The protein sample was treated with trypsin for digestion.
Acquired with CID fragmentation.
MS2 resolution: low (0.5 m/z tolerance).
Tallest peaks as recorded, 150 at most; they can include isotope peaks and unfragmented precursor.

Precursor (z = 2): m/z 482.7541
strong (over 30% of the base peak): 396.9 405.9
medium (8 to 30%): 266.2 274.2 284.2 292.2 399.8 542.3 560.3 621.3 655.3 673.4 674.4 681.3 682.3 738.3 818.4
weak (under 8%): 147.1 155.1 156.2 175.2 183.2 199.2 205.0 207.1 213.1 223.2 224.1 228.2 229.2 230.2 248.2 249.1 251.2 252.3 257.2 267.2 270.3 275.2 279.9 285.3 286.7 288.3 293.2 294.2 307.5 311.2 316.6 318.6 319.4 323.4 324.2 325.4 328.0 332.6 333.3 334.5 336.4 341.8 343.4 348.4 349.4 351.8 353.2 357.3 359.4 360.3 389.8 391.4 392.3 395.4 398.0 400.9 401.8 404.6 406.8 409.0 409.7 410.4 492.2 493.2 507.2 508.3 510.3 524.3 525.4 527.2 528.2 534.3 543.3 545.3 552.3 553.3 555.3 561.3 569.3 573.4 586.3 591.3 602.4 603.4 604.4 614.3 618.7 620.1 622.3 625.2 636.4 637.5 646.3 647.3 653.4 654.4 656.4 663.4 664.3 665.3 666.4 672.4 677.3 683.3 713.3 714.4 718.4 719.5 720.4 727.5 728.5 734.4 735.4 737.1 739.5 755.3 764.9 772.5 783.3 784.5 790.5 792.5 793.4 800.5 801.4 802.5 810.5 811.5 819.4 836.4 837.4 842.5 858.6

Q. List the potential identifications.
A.
- GPHIFEHK | secure, 99%

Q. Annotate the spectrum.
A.
284.2,y2
560.3,y4
673.4,y5
810.5,y6
405.9,y6++
292.2,b3
552.3,b5
681.3,b6
818.4,b7
266.2,y2-H2O
542.3,y4-H2O
655.3,y5-H2O
396.9,y6-H2O++
274.2,b3-H2O
524.3,a5
653.4,a6
553.3,b5 isotope
561.3,y4 isotope
674.4,y5 isotope
682.3,b6 isotope
811.5,y6 isotope
819.4,b7 isotope

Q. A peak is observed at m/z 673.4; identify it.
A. The ion y5 gives the peak at m/z 673.4; it corresponds to the last 5 residues (IFEHK), charge 1+.

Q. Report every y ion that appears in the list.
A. y2, y4, y5 and y6.